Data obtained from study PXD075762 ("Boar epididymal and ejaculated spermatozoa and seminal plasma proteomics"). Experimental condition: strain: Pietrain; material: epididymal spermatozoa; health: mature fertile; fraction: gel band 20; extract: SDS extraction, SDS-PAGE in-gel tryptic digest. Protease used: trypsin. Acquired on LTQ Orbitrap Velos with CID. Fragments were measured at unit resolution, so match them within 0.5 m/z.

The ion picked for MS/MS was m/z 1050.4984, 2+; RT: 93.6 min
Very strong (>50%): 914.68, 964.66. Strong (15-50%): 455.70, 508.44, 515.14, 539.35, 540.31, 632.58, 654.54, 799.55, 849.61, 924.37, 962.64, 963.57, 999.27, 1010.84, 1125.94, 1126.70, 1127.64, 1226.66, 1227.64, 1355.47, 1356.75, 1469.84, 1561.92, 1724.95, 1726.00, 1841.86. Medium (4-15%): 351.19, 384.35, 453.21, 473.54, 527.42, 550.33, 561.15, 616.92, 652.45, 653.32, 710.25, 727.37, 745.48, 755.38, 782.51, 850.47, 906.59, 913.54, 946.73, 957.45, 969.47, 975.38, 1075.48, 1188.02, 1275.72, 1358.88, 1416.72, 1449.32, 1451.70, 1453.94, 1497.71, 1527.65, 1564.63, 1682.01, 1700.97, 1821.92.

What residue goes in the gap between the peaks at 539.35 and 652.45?
With a residue mass of 113.08, leucine or isoleucine (L/I) matches the gap of 113.10.

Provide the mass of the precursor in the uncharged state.
Result 2098.982 Da; calc: (m/z − 1.00728) × 2.

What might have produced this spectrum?
SSGGIDDIETVINM[Oxidation]LYNSR
Est. probability: 0.99

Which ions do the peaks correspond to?
539.35 -> y4+, 1561.92 -> b15+, 632.58 -> b7+, 540.31 -> y4+ isotope, 1226.66 -> y10+, 799.55 -> y6+, 1125.94 -> y9+, 1726.00 -> b16+ isotope, 1724.95 -> b16+, 906.59 -> y15++, 913.54 -> y7+, 1821.92 -> b17-NH3+, 652.45 -> y5+, 727.37 -> b8-H2O+, 1682.01 -> y14-NH3+, 384.35 -> b5-H2O+, 745.48 -> b8+, 975.38 -> b10+, 782.51 -> y6-NH3+, 957.45 -> b10-H2O+